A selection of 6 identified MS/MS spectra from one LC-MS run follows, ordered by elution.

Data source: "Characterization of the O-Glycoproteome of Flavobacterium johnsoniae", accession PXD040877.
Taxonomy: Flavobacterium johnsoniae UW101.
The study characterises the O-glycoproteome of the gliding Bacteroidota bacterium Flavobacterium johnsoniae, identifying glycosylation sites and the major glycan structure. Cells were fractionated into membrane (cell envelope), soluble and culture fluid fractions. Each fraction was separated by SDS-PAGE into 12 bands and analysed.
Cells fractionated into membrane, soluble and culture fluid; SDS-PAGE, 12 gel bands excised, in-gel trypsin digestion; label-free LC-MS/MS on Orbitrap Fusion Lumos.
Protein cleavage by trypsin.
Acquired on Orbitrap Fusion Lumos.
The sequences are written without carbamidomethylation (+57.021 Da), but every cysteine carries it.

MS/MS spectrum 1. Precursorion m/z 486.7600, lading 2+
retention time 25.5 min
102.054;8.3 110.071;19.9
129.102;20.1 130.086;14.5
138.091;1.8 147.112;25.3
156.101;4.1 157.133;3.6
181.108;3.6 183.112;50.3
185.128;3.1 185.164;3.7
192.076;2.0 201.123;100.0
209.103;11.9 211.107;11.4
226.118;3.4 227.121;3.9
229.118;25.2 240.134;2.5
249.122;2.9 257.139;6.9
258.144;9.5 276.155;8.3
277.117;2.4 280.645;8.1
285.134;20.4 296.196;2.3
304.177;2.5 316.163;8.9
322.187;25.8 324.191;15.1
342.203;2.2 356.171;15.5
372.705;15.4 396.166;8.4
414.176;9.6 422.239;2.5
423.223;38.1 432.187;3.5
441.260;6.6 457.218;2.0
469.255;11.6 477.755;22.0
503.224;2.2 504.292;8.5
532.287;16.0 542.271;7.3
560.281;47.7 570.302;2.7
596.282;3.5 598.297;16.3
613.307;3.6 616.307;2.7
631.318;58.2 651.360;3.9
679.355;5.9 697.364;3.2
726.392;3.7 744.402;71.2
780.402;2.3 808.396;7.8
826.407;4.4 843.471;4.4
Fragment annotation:
102.054,a1
110.071,Imm-H
129.102,y1-18
130.086,y1-17
147.112,y1
157.133,internal LA-28
181.108,internal AH-28
185.128,internal LA
201.123,a2
209.103,internal AH
211.107,b2-18
229.118,b2
249.122,internal FE-28
257.139,internal HF-28
258.144,y2-18
276.155,y2
277.117,internal FE
280.645,y4(2+)
285.134,internal HF
316.163,y5(2+)
322.187,internal LAH
324.191,b3-18
342.203,b3
356.171,internal AHF
372.705,y6(2+)
396.166,internal HFE-18
414.176,internal HFE
422.239,y7(2+)
423.223,y3
469.255,internal LAHF
477.755,prec-18(2+)
532.287,b5-18
542.271,y4-18
560.281,y4
613.307,y5-18
631.318,y5
679.355,b6-18
697.364,b6
726.392,y6-18
744.402,y6
808.396,b7-18
826.407,b7
843.471,y7
Match: EVLAHFEK - firm
Backbone bonds with an ion: 7 of 7 | Protein match: Ribosomal RNA small subunit methyltransferase I (rsmI, A5FMF1) | Organism: Flavobacterium johnsoniae | Observed mass: 971.505 Da

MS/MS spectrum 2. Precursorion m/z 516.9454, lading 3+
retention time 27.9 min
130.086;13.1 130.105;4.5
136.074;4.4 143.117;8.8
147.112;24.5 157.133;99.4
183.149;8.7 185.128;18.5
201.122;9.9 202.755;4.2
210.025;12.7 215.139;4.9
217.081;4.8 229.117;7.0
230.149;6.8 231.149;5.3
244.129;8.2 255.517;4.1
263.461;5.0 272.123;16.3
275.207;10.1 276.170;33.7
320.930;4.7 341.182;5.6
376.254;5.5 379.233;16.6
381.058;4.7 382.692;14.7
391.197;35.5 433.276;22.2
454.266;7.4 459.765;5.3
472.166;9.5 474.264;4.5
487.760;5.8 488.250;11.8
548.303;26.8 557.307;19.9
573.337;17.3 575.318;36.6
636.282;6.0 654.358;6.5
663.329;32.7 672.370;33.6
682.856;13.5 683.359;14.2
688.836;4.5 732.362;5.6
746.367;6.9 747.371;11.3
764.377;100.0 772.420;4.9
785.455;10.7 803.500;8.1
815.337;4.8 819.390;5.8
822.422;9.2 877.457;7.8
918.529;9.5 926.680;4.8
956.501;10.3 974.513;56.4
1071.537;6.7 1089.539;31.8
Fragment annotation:
130.086,y1-17
147.112,y1
157.133,a2
185.128,b2
215.139,internal IT
217.081,internal TD
230.149,internal TK
244.129,internal KD
275.207,y2
276.170,internal FK
341.182,internal KDP
376.254,y3
382.692,y7(2+)
391.197,internal FKD
433.276,y4
454.266,internal KDPI
487.760,y9(2+)
488.250,internal FKDP
548.303,y5
557.307,b5-18
575.318,b5
654.358,b6-18
663.329,y6
672.370,b6
682.856,y12(2+)
683.359,y12(2+) 13C
746.367,y7-18
764.377,y7
785.455,b7
877.457,y8
956.501,y9-18
974.513,y9
1071.537,y10-18
1089.539,y10
Match: AIFKDPITDDGTKK - firm
Backbone bonds with an ion: 11 of 13 | Protein match: Nicotinamide phosphoribosyltransferase (Fjoh_0745, A5FLZ1) | Organism: Flavobacterium johnsoniae | Observed mass: 1547.814 Da

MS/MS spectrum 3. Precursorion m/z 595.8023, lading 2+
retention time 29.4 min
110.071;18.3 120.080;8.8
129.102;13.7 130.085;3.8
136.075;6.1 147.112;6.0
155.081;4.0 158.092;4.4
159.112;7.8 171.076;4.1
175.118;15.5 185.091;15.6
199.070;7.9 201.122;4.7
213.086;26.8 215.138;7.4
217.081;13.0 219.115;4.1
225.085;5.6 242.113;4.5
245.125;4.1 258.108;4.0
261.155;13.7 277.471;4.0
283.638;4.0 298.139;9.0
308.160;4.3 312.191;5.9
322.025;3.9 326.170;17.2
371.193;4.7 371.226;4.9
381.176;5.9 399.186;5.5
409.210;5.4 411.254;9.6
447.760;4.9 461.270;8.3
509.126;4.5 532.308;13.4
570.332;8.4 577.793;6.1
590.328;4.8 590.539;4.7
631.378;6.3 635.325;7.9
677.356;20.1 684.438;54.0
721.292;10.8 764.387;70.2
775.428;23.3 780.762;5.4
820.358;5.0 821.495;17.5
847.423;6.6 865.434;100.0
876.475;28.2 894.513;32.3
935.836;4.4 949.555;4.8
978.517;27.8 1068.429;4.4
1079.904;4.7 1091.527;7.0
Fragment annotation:
158.092,y1-17
175.118,y1
185.091,a2
201.122,internal LS
213.086,b2
215.138,internal LT
245.125,y2-17
308.160,b3-18
312.191,internal PLT
326.170,b3
409.210,b4-18
590.328,y5
677.356,y6
764.387,y7
847.423,y8-18
865.434,y8
978.517,y9
Match: DPLTSSNTLSR - firm
Backbone bonds with an ion: 6 of 10 | Protein match: SusC-like TonB-dependent receptor (Fjoh_4500, A5FBC3) | Organism: Flavobacterium johnsoniae | Observed mass: 1189.590 Da

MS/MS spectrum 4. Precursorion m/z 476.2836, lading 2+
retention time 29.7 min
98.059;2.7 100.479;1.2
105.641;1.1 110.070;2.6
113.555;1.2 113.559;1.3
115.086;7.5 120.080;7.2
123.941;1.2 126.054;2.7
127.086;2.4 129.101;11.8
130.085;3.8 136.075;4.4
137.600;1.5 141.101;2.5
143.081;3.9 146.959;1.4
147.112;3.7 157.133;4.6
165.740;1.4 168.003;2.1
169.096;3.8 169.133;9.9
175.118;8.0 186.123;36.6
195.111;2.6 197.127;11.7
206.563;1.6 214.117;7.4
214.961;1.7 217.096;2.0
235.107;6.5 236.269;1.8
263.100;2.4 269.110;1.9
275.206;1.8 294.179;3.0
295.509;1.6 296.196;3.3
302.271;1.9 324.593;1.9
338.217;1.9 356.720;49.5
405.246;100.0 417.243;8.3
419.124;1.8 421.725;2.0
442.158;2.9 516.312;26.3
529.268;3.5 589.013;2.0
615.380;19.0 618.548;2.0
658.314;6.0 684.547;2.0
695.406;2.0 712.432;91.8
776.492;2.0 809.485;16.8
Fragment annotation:
115.086,a2
141.101,internal AP-28
143.081,b2
169.096,internal AP
169.133,internal PV-28
175.118,y1
195.111,internal PP
197.127,internal PV
294.179,internal PPV
296.196,internal PVV
356.720,y6(2+)
405.246,y7(2+)
417.243,y3
516.312,y4
615.380,y5
695.406,y6-17
712.432,y6
809.485,y7
Match: AAPPVVLER - firm
Backbone bonds with an ion: 6 of 8 | Protein match: Helix-turn-helix domain protein (Fjoh_1737, A5FJ44) | Organism: Flavobacterium johnsoniae | Observed mass: 950.553 Da

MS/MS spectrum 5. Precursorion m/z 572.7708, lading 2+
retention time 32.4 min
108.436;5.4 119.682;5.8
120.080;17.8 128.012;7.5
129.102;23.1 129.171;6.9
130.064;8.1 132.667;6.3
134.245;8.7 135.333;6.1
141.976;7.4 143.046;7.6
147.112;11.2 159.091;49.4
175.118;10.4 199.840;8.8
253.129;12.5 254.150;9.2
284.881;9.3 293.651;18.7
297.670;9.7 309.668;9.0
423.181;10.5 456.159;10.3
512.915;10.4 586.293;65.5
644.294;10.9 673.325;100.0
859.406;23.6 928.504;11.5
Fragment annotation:
159.091,Imm-W
175.118,y1
293.651,y5(2+)
586.293,y5
673.325,y6
859.406,y7
Match: GDLWSPEANR - good
Backbone bonds with an ion: 4 of 9 | Protein match: Uncharacterized protein (Fjoh_2531, A5FGV4) | Organism: Flavobacterium johnsoniae | Observed mass: 1143.527 Da

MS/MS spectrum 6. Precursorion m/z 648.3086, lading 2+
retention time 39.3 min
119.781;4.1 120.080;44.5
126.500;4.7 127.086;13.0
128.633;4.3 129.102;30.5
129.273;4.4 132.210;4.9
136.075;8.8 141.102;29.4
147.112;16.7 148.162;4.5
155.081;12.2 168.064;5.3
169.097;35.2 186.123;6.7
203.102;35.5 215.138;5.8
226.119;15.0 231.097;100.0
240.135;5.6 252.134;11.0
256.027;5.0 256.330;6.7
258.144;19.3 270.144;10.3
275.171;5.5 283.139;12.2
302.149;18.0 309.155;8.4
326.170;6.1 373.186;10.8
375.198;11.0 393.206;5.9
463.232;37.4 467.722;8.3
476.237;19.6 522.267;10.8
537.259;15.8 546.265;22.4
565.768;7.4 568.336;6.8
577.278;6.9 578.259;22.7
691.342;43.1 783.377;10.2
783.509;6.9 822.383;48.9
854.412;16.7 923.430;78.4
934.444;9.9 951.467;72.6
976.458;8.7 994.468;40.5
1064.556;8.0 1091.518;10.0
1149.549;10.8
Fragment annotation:
120.080,Imm-F
127.086,internal GP-28
129.102,y1-18
141.102,internal PA-28
147.112,y1
155.081,internal GP
169.097,internal PA
226.119,internal GPA
252.134,internal PAT-18
258.144,y2-17
270.144,internal PAT
275.171,y2
302.149,b3
373.186,b4
463.232,y4
537.259,y10-18(2+)
546.265,y10(2+)
565.768,y11-18(2+)
578.259,y5
691.342,y6
822.383,y7
923.430,y8
976.458,y9-18
994.468,y9
1091.518,y10
Match: FGPATMLDGMQK - firm
Backbone bonds with an ion: 9 of 11 | Protein match: acetyl-CoA C-acetyltransferase (Fjoh_4612, A5FB08) | Organism: Flavobacterium johnsoniae | Observed mass: 1294.603 Da
Likely co-fragmented peptide: TELPANFFGNGK, 2+, precursor 647.82. Ions: b2 231.097, y4 375.198, y5 522.267, y7 783.377, y8 854.412, y9 951.467, y10 1064.556